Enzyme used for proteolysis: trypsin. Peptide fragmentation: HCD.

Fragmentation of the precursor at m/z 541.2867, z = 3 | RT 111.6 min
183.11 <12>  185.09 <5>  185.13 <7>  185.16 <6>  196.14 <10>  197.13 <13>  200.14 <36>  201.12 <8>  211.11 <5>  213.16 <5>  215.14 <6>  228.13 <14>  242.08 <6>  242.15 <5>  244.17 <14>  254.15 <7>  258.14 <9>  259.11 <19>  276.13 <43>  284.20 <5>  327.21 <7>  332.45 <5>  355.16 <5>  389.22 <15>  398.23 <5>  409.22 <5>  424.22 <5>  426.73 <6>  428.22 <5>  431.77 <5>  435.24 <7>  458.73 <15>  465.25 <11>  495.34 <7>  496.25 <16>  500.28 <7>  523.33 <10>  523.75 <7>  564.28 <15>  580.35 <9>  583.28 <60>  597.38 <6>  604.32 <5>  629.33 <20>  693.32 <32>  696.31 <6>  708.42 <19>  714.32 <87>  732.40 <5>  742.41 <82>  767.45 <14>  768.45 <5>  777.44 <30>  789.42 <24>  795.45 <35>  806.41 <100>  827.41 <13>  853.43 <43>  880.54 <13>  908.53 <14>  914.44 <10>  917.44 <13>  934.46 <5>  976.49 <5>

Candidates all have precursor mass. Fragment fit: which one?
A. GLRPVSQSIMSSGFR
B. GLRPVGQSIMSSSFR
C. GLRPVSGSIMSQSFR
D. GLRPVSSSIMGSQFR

B, which is GLRPVGQSIMSSSFR.

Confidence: confident, 99%
Fragment ions:
409.22 y3
496.25 y4
583.28 y5
714.32 y6
827.41 y7
914.44 y8
327.21 b3
523.33 b5
580.35 b6
708.42 b7
795.45 b8
398.23 b8++
908.53 b9
696.31 y6-H2O
777.44 b8-H2O
389.22 b8-H2O++
495.34 a5
767.45 a8
880.54 a9
254.15 internal-PVG
Likely also present: FQLEEM[Oxidation]LR [z=2] - b2 276.13, y3 435.24, y4 564.28, y5 693.32, y6 806.41